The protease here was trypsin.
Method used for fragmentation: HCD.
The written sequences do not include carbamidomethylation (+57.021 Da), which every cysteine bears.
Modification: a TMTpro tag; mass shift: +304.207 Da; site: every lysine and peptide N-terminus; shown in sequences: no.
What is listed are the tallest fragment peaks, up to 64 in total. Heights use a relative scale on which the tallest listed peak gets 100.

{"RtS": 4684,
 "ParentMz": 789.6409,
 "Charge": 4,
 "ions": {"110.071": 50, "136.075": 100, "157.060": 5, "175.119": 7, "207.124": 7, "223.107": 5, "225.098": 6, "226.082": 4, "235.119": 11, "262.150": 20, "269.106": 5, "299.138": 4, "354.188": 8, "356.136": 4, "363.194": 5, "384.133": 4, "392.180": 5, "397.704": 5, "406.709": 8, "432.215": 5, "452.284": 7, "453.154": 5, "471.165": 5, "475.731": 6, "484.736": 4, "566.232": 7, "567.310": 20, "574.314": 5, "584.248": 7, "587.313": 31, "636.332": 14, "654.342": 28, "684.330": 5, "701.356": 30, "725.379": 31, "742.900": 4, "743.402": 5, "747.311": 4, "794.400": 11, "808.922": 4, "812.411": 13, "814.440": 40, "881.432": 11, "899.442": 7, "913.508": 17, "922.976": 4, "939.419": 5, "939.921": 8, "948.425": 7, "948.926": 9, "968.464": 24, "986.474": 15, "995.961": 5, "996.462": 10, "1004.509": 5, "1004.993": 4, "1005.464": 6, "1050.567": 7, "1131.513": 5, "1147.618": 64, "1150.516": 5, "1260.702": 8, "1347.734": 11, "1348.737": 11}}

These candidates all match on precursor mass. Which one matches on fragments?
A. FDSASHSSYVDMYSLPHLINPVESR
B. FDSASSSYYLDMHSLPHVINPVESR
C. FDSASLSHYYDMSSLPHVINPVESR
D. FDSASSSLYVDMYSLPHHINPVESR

Choose B, FDSASSSYYLDMHSLPHVINPVESR. How many b and y ions does each candidate match? 10 for A, 20 for B, 17 for C and 12 for D.

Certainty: 0.99
Fragment assignments:
  136.075 Y immonium
  1147.618 y10
  110.071 H immonium
  814.440 y7
  725.379 b4
  587.313 y5
  701.356 y6
  654.342 b3
  968.464 b7-H2O
  262.150 y2
  567.310 b2
  913.508 y8
  986.474 b7
  636.332 b3-H2O
  812.411 b5
  1348.737 y12 isotope
  235.119 int. PH
  1347.734 y12
  794.400 b5-H2O
  881.432 b6-H2O
  996.462 b15-H2O++ isotope
  948.926 b14++ isotope
  939.921 b14-H2O++ isotope
  1260.702 y11
  207.124 int. PH-CO
  1050.567 y9
  175.119 y1
  899.442 b6
  452.284 b1
  948.425 b14++
  225.098 int. HS
  684.330 y6-NH3
  269.106 int. MH
  392.180 int. YLD
  471.165 int. DMHS
  939.419 b14-H2O++
  995.961 b15-H2O++
  574.314 y10++
  743.402 y13++ isotope
  384.133 int. DMH
  356.136 int. MHS
  742.900 y13++